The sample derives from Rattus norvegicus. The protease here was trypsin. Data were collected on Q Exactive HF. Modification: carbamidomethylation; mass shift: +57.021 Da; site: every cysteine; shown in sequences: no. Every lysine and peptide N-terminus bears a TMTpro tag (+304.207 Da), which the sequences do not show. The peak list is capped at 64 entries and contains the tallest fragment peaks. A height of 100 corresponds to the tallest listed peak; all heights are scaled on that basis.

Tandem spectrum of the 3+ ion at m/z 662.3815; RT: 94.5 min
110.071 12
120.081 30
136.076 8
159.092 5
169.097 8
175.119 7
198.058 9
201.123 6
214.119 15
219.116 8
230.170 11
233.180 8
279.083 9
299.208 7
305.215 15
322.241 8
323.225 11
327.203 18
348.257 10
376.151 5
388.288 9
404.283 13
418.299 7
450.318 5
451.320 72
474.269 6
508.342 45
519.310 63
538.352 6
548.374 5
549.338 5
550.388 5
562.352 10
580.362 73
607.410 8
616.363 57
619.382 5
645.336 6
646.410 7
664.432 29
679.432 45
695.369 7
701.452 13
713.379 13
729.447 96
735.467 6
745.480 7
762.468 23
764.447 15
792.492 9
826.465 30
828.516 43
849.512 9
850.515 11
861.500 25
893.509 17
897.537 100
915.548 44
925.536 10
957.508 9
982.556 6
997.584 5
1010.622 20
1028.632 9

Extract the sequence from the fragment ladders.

A precursor at m/z 662.3815 with charge 3+ means a neutral mass of 1984.123 Da.

Here is the y series, read from the C-terminus and starting from water plus a proton (19.018):
y1 451.320: +432.302 = K(+304.21)
y2 580.362: +129.042 = E
y3 679.432: +99.070 = V
y4 826.465: +147.033 = M(+15.99)
y5 957.508: +131.043 = M
Gap from the last y ion to MH+: 1027.62 = a gap (residues unknown)

b series, N-terminal end first, starting from the mass of a proton (1.007):
b1 404.283: +403.276 = V with the terminal +304.21
b2 519.310: +115.027 = D
b3 616.363: +97.053 = P
b4 729.447: +113.084 = L/I
b5 828.516: +99.069 = V
b6 915.548: +87.032 = S
b7 1028.632: +113.084 = L/I

The peptide matched here is VDPLVSLMM[+15.9949]VEK; its mass is calculated as 1984.123 Da. The ladders do not distinguish L from I.

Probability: 98%
Marked peaks: [(201.123, "internal-SL"), (279.083, "internal-MM[+15.9949]"), (305.215, "cleaved tag"), (376.151, "internal-M[+15.9949]VE"), (404.283, "b1"), (451.320, "y1"), (519.310, "b2"), (562.352, "y2-H2O"), (580.362, "y2"), (616.363, "b3"), (679.432, "y3"), (701.452, "a4"), (729.447, "b4"), (762.468, "y4-CH4SO"), (826.465, "y4"), (828.516, "b5"), (893.509, "y5-CH4SO"), (897.537, "b6-H2O"), (915.548, "b6"), (957.508, "y5"), (1010.622, "b7-H2O"), (1028.632, "b7")]